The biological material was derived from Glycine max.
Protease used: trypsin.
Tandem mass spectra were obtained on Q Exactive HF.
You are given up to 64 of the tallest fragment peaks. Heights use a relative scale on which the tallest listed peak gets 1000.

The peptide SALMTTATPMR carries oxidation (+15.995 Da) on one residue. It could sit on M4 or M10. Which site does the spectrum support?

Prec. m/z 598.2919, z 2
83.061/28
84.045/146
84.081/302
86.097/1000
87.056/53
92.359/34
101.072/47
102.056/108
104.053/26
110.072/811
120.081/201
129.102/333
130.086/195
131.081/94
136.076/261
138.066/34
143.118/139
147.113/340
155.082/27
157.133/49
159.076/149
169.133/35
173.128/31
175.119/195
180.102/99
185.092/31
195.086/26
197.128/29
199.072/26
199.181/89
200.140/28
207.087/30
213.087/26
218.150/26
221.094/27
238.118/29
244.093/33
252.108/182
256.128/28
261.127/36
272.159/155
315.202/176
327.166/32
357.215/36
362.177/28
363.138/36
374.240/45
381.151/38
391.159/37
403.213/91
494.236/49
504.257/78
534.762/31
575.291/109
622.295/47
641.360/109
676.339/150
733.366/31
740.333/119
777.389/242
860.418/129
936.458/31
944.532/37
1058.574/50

The evidence from y(3) at 403.213 and y(5) at 575.291 fits M4 and not M10. The site is M4, and the peptide is written SALM[Oxidation]TTATPMR.

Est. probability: 99%
Ion assignments:
| m/z | ion |
|---|---|
| 175.119 | y(1) |
| 403.213 | y(3) |
| 504.257 | y(4) |
| 575.291 | y(5) |
| 676.339 | y(6) |
| 777.389 | y(7) |
| 159.076 | b(2) |
| 272.159 | b(3) |
| 131.081 | a(2) |
| 86.097 | immonium L/I |
| 104.053 | immonium M |
Likely co-fragmented peptide: HNEIQTVNIK/2 at m/z 598.33, with y(1) 147.113, b(2) 252.108, y(3) 374.240, b(3) 381.151, b(4) 494.236, b(5) 622.295, y(8) 944.532, y(9) 1058.574